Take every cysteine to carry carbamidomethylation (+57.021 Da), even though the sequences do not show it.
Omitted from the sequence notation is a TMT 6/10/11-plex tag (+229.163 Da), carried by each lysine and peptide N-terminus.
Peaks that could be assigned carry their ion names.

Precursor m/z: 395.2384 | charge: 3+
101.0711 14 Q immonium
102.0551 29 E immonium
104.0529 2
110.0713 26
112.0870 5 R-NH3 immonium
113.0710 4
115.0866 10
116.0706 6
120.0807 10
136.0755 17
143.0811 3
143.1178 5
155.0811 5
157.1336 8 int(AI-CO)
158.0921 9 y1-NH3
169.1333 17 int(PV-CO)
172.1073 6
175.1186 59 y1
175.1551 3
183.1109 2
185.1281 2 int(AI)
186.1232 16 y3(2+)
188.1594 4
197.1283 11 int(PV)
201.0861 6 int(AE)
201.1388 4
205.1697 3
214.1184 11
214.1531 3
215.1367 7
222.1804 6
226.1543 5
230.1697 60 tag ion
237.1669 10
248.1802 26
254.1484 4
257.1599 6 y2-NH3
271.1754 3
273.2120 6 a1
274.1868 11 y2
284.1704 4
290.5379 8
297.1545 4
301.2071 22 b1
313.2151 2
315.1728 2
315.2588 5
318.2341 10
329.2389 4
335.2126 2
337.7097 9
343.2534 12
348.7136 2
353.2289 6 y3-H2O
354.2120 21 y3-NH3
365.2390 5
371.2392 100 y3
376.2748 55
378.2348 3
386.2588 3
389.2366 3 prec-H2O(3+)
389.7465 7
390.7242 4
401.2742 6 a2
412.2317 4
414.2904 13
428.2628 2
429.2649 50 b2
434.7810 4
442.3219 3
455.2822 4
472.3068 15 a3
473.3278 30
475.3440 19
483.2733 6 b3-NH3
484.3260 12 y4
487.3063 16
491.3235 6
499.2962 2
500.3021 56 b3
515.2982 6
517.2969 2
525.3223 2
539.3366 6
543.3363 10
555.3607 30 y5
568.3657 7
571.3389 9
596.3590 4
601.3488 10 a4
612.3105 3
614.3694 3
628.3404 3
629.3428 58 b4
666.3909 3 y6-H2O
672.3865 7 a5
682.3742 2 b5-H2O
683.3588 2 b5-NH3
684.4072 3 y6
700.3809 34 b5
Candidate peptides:
1. AQAEAIPVR: high, 99%
Modifications: only the fixed ones | Chemical formula: C49[13C]4H91N14[15N]O15 | Error: +0.9 ppm | Share of listed intensity explained: 59% | Bonds covered: 8 of 8 | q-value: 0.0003 | Precursor neutral mass: 1182.693 Da | Residues the ladder does not order: none

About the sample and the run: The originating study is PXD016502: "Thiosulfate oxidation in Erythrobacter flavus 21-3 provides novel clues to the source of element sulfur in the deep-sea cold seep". The biological material was derived from Qipengyuania flava. Experimental condition: strain: 21-3; genome: CP032228; material: cells; genotype: wild type; medium: 2216E marine broth in artificial seawater. The protein sample was treated with trypsin for digestion. Fragmentation by HCD; spectra measured on Q Exactive Plus.